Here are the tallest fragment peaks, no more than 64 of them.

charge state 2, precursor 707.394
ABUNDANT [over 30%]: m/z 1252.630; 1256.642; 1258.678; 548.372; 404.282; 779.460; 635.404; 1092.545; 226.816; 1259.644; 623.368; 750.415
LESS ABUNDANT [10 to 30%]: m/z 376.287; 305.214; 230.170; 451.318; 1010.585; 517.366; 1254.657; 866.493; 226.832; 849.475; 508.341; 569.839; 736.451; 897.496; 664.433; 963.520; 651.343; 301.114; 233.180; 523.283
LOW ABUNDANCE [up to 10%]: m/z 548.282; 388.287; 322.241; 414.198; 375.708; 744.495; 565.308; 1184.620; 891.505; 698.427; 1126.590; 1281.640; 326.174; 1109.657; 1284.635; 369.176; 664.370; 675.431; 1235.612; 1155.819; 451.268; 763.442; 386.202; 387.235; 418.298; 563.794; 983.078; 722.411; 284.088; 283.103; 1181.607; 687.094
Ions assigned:
y3 451.268
y4 565.308
y5 664.370
y6 763.442
y7 891.505
b1 523.283
b2 651.343
b3 750.415
b4 849.475
b5 963.520
b6 1126.590
y4-NH3 548.282
a3 722.411
intact tag 305.214
Best hit: [TMTpro]-W[Dioxidation]QVVNYIR
Match confidence: about even, 40%

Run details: Digestion protease: trypsin. Instrument: Orbitrap Fusion Lumos.